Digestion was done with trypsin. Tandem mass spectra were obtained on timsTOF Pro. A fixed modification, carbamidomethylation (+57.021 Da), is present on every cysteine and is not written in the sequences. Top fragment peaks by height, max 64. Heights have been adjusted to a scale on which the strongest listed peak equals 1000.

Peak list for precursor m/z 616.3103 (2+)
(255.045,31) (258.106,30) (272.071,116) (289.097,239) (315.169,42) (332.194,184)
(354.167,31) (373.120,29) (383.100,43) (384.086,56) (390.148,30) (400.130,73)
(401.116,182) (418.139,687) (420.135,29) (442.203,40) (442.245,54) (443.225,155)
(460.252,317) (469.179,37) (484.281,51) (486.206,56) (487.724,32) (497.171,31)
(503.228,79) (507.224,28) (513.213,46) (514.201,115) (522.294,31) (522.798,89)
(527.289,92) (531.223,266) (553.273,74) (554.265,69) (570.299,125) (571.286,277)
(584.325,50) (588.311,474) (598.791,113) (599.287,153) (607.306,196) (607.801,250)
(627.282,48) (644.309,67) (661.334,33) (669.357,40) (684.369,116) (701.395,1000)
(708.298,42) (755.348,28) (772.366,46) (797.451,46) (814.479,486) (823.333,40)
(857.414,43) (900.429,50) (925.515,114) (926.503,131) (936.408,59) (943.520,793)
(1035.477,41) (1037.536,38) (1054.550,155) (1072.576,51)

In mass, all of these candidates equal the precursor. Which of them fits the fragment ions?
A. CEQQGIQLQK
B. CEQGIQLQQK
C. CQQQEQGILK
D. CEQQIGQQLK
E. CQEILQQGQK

CQEILQQGQK, candidate E. Series b and y, matched ions: 2 for A, 2 for B, 2 for C, 2 for D and 12 for E.

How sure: near certain, 99%
Fragment annotation: internal QE = 258.106, b2-NH3+ = 272.071, b2+ = 289.097, y3-NH3+ = 315.169, y3+ = 332.194, a3+ = 390.148, b3-H2O+ = 400.130, b3-NH3+ = 401.116, b3+ = 418.139, internal QQGQ = 442.203, y4-H2O+ = 442.245, y4-NH3+ = 443.225, y4+ = 460.252, a4+ = 503.228, b4-H2O+ = 513.213, b4-NH3+ = 514.201, y9-H2O++ = 527.289, b4+ = 531.223, y5-NH3+ = 571.286, y5+ = 588.311, precursor-H2O++ = 607.306, precursor-NH3++ = 607.801, b5-NH3+ = 627.282, b5+ = 644.309, y6-NH3+ = 684.369, y6+ = 701.395, b6-NH3+ = 755.348, b6+ = 772.366, y7-NH3+ = 797.451, y7+ = 814.479, b7+ = 900.429, y8-H2O+ = 925.515, y8-NH3+ = 926.503, y8+ = 943.520, y9-NH3+ = 1054.550